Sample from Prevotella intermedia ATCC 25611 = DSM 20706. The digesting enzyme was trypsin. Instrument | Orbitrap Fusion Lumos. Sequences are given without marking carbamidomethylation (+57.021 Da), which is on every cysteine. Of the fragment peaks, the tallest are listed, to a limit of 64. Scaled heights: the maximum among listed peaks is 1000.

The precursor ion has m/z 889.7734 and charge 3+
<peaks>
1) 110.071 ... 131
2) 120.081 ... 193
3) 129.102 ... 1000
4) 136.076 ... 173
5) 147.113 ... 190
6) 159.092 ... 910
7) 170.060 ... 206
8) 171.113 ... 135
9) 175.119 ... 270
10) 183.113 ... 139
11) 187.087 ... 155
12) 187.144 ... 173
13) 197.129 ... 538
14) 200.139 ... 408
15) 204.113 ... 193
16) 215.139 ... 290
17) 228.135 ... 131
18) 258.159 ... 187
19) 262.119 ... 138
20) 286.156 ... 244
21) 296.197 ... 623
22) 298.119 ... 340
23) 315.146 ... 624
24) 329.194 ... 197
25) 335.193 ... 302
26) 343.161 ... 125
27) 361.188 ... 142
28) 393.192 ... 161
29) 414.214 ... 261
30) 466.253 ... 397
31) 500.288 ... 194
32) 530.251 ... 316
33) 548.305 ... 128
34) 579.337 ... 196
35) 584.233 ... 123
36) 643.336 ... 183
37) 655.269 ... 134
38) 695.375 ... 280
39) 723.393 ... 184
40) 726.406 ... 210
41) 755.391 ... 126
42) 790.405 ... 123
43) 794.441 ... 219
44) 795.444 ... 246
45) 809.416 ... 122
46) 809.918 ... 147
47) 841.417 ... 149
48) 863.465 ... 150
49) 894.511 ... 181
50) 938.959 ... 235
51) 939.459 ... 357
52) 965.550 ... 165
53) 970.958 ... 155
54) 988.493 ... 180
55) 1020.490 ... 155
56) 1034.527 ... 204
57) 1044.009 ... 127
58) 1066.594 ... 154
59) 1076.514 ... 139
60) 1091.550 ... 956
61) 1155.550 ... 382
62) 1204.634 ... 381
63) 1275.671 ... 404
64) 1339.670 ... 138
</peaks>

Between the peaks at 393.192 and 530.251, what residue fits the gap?
Spacing 137.059 -> histidine (H), residue mass 137.059.

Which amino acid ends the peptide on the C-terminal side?
R = arginine.

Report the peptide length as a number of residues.
The peptide has 25 residues.

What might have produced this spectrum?
LTVWQVSGDGDGLAIGGNHFIHAM(ox)R
Assignment confidence: 0.99

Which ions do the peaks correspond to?
110.07 -> imm(H); 120.08 -> imm(F); 159.09 -> imm(W); 175.12 -> y1+; 187.14 -> a2+; 197.13 -> b2-H2O+; 215.14 -> b2+; 228.14 -> internal-IGG; 296.20 -> b3-H2O+; 329.19 -> y3-CH4SO+; 343.16 -> internal-GDGL; 393.19 -> y3+; 414.21 -> internal-VWQ; 466.25 -> y4-CH4SO+; 500.29 -> b4+; 530.25 -> y4+; 579.34 -> y5-CH4SO+; 643.34 -> y5+; 723.39 -> y14-CH4SO++; 726.41 -> y6-CH4SO+; 755.39 -> y14++; 790.41 -> y6+; 809.42 -> y16-CH4SO++; 809.92 -> y16-CH4SO++ M+1; 841.42 -> y16++; 863.47 -> y7-CH4SO+; 938.96 -> y19-CH4SO++; 939.46 -> b19++; 970.96 -> y19++; 988.49 -> y20-CH4SO++; 1020.49 -> y20++; 1034.53 -> y9-CH4SO+; 1091.55 -> y10-CH4SO+; 1155.55 -> y10+; 1204.63 -> y11-CH4SO+; 1275.67 -> y12-CH4SO+; 1339.67 -> y12+
Probable second peptide in the scan: AKVENWKELGLNSETAVVFNVTSK [z=3] - 147.11 -> y1+; 200.14 -> b2+; 335.19 -> y3+; 548.31 -> y5+; 695.38 -> y6+; 794.44 -> y7+